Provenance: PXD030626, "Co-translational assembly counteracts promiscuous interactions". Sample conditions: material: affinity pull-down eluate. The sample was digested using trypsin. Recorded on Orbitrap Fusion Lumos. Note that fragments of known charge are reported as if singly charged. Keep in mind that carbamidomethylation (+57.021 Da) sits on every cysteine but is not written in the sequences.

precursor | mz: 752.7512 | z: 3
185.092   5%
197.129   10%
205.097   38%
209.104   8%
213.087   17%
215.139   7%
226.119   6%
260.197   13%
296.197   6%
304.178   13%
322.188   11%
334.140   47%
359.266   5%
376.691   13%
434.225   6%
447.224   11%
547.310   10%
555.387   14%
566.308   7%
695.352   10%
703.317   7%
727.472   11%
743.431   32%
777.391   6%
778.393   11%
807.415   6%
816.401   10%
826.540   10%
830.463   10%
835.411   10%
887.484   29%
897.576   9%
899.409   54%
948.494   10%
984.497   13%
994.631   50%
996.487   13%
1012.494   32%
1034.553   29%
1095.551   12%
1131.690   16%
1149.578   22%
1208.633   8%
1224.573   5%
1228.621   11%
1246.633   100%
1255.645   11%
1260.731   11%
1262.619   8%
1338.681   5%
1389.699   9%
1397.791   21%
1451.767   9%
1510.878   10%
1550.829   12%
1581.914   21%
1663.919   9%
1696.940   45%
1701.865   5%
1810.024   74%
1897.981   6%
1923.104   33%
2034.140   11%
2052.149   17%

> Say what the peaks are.
y2 (260.197), y3 (359.266), y5 (555.387), y7 (727.472), y8 (826.540), y9 (897.576), y10 (994.631), y11 (1131.690), y12 (1260.731), y13 (1397.791), y14 (1510.878), y15 (1581.914), y16 (1696.940), y17 (1810.024), y18 (1923.104), y19 (2052.149), b2 (205.097), b3 (334.140), b4 (447.224), b11 (1262.619), b16 (1701.865), b18 (1897.981), y19-H2O (2034.140), internal PV (197.129), internal PVV (296.197), internal ALH (322.188)

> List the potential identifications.
1. GFEIIDALHEHPAVTAPVVLK: 99%

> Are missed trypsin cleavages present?
None were missed.

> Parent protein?
Transcriptional regulatory protein SIN3 (SIN3, P22579), residues 876 to 896.

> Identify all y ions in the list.
y2, y3, y5, y7, y8, y9, y10, y11, y12, y13, y14, y15, y16, y17, y18 and y19.

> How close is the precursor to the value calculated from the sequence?
Against the calculated m/z of 752.7511, the error is +0.2 ppm.